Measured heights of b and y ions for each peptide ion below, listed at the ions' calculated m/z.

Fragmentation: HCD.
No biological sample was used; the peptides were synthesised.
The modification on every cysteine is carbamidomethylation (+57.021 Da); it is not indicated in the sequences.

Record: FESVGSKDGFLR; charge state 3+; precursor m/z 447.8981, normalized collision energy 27
879.47:21 (y8); 822.45:3 (y7); 735.41:5 (y6); 607.32:16 (y5); 597.81:38 (y11++); 533.29:100 (y10++); 492.29:11 (y4); 489.77:15 (y9++);
440.24:34 (y8++); 411.73:4 (y7++); 368.21:4 (y6++); 364.15:3 (b3); 288.20:2 (y2); 277.12:19 (b2); 175.12:4 (y1)

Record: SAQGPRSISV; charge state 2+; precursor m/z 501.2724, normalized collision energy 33
914.51:1 (y9); 884.46:14 (b9); 843.47:34 (y8); 797.43:27 (b8); 715.41:100 (y7); 684.34:16 (b7); 658.39:32 (y6); 597.31:4 (b6);
561.34:2 (y5); 399.22:1 (b8++); 344.16:5 (b4); 342.67:2 (b7++); 287.14:7 (b3); 205.12:61 (y2); 159.08:37 (b2); 118.09:26 (y1)

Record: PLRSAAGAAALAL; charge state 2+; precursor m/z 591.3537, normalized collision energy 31
1050.61:4 (b12); 979.57:21 (b11); 866.48:80 (b10); 795.45:25 (b9); 724.41:11 (b8); 653.37:2 (b7); 596.35:4 (b6); 586.36:2 (y7);
525.81:3 (b12++); 525.31:2 (b5); 490.29:17 (b11++); 433.75:100 (b10++); 398.23:86 (b9++); 367.25:2 (b3); 362.71:16 (b8++); 316.22:3 (y3);
211.14:2 (b2); 203.14:23 (y2); 132.10:8 (y1)

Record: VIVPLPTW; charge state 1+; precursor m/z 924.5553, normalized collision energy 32
712.40:3 (y6); 613.33:21 (y5); 522.36:1 (b5); 516.28:6 (y4); 409.28:6 (b4); 403.20:100 (y3); 312.23:6 (b3); 306.14:14 (y2);
213.16:18 (b2); 205.10:5 (y1)

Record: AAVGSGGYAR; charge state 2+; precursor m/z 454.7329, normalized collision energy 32
837.42:1 (y9); 766.38:22 (y8); 667.32:100 (y7); 610.29:24 (y6); 523.26:16 (y5); 466.24:5 (y4); 409.22:2 (y3); 305.65:1 (y6++);
299.17:1 (b4); 246.16:1 (y2); 242.15:3 (b3); 175.12:4 (y1); 143.08:16 (b2)

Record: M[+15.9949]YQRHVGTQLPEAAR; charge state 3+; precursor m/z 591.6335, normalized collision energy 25
1230.60:3 (b10); 1117.52:1 (b9); 1041.57:2 (y10); 989.46:2 (b8); 942.50:29 (y9); 888.41:2 (b7); 885.48:5 (y8); 831.39:3 (b6);
813.43:5 (y14++); 799.89:2 (b14++); 784.43:9 (y7); 764.37:2 (b13++); 732.32:20 (b5); 731.90:9 (y13++); 728.85:5 (b12++); 667.87:5 (y12++);
656.37:20 (y6); 615.81:66 (b10++); 595.27:2 (b4); 589.82:2 (y11++); 559.26:51 (b9++); 543.29:100 (y5); 521.29:6 (y10++); 495.23:11 (b8++);
446.24:4 (y4); 444.71:10 (b7++); 443.24:2 (y8++); 416.20:23 (b6++); 366.67:16 (b5++); 328.69:2 (y6++); 317.19:6 (y3); 311.11:2 (b2);
272.15:14 (y5++); 175.12:3 (y1)

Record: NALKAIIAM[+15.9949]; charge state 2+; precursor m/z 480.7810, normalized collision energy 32
846.51:1 (y8); 795.51:3 (b8); 775.47:10 (y7); 724.47:6 (b7); 662.39:9 (y6); 611.39:23 (b6); 534.30:2 (y5); 498.30:21 (b5);
463.26:3 (y4); 350.17:7 (y3); 299.17:20 (b3); 237.09:65 (y2); 186.09:20 (b2); 166.05:100 (y1)

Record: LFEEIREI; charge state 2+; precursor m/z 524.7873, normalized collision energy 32
935.48:38 (y7); 917.47:2 (b7); 788.43:100 (b6); 659.37:28 (y5); 530.33:21 (y4); 468.25:1 (y7++); 417.25:8 (y3); 390.20:2 (b3);
261.16:14 (b2); 132.10:3 (y1)